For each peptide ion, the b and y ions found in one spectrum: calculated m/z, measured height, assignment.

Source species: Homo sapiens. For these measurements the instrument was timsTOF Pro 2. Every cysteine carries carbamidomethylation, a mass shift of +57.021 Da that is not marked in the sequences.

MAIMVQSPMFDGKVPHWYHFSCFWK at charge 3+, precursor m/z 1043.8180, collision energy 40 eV
* 203.0849 75 b2
* 316.1689 75 b3
* 333.1921 35 y2
* 447.2094 42 b4
* 546.2778 15 b5
* 674.3364 71 b6
* 761.3685 38 b7
* 797.8561 80 y11^2
* 939.9485 98 y14^2
* 989.4617 20 b9
* 1011.4506 38 y7
* 1136.5164 17 y17^2
* 1185.0428 45 y18^2
* 1228.5588 85 y19^2
* 1251.5570 34 b11
* 1292.5881 100 y20^2
* 1342.1223 17 y21^2
* 1407.6426 88 y22^2

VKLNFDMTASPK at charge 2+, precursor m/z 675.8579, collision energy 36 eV
* 228.1707 45 b2
* 244.1656 12 y2
* 331.1976 69 y3
* 341.2547 14 b3
* 455.2976 100 b4
* 503.2824 12 y5
* 634.3229 32 y6
* 717.3930 31 b6
* 749.3498 43 y7
* 896.4182 61 y8
* 1010.4612 90 y9
* 1107.5503 35 b10
* 1123.5452 59 y10

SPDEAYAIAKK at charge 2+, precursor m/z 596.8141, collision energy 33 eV
* 275.2078 47 y2
* 300.1190 43 b3
* 346.2449 100 y3
* 429.1616 79 b4
* 459.3289 75 y4
* 500.1987 47 b5
* 530.3661 87 y5
* 693.4294 23 y6
* 734.2991 19 b7
* 764.4665 38 y7
* 893.5091 38 y8
* 1008.5360 19 y9

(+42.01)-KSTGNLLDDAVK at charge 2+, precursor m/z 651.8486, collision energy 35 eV
* 258.1448 38 b2
* 416.2140 14 b4
* 432.2453 100 y4
* 547.2722 31 y5
* 643.3409 90 b6
* 660.3563 52 y6
* 756.4250 5 b7
* 871.4520 33 b8
* 1057.5160 17 b10

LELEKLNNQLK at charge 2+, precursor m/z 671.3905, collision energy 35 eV
* 243.1339 63 b2
* 356.2180 19 b3
* 388.2554 72 y3
* 485.2606 58 b4
* 502.2984 34 y4
* 616.3413 39 y5
* 726.4396 36 b6
* 729.4254 100 y6
* 840.4825 39 b7
* 857.5203 75 y7
* 954.5255 46 b8
* 986.5629 16 y8
* 1082.5841 79 b9
* 1099.6470 33 y9
* 1195.6681 15 b10
* 1228.6896 33 y10

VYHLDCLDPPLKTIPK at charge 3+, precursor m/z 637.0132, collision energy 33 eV
* 244.1656 31 y2
* 398.7682 32 y7^2
* 400.1979 100 b3
* 447.2946 96 y8^2
* 513.2820 29 b4
* 586.3923 34 y5
* 699.4763 37 y6
* 776.8951 37 b13^2
* 788.3396 72 b6
* 796.5291 38 y7
* 893.5818 71 y8
* 1016.4506 16 b8
* 1113.5034 32 b9

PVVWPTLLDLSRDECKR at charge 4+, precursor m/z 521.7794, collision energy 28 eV
* 296.1969 51 b3
* 482.2762 21 b4
* 532.2693 34 y8^2
* 589.7828 100 y9^2
* 592.2872 51 y4
* 646.3248 81 y10^2
* 753.3907 88 y12^2

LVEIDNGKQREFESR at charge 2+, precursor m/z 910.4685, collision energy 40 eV
* 262.1510 100 y2
* 538.2620 16 y4
* 823.4057 45 y6
* 1282.6750 58 b11
* 1558.7860 37 b13

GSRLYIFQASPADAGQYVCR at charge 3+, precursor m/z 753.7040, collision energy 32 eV
* 335.1496 6 y2
* 345.7003 34 b6^2
* 363.1736 20 y5^2
* 419.2345 25 b7^2
* 434.2180 30 y3
* 483.2638 44 b8^2
* 484.7164 46 y8^2
* 518.7823 47 b9^2
* 562.2984 22 b10^2
* 568.7613 100 y10^2
* 577.3093 28 b5
* 597.2814 23 y4
* 610.8248 38 b11^2
* 612.2773 43 y11^2
* 647.7959 31 y12^2
* 690.3933 38 b6
* 703.8568 23 b13^2
* 725.3399 42 y5
* 782.3614 45 y6
* 785.3594 28 y14^2
* 831.9153 41 b16^2
* 837.4617 25 b7
* 853.3985 19 y7
* 965.5203 15 b8
* 968.4254 37 y8
* 1036.5575 18 b9
* 1039.4625 41 y9
* 1101.5416 15 y19^2
* 1123.5895 25 b10
* 1136.5154 43 y10
* 1223.5474 7 y11
* 1291.6793 15 b12
* 1294.5845 15 y12
* 1422.6431 24 y13

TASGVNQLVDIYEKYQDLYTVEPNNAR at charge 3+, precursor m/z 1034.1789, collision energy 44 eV
* 350.6723 70 y6^2
* 571.2947 18 y5
* 646.3175 14 y11^2
* 658.3155 69 b7
* 700.3373 92 y6
* 710.3468 14 y12^2
* 771.3995 21 b8
* 799.4057 31 y7
* 855.9259 17 y14^2
* 870.4680 100 b9
* 900.4534 39 y8
* 905.4545 51 b16^2
* 985.4949 15 b10
* 1063.5167 41 y9
* 1098.5790 15 b11
* 1116.0344 15 y18^2
* 1151.5656 30 b20^2
* 1165.5686 38 y19^2
* 1176.6007 14 y10
* 1291.6277 66 y11
* 1343.1614 18 y22^2
* 1582.7496 32 y13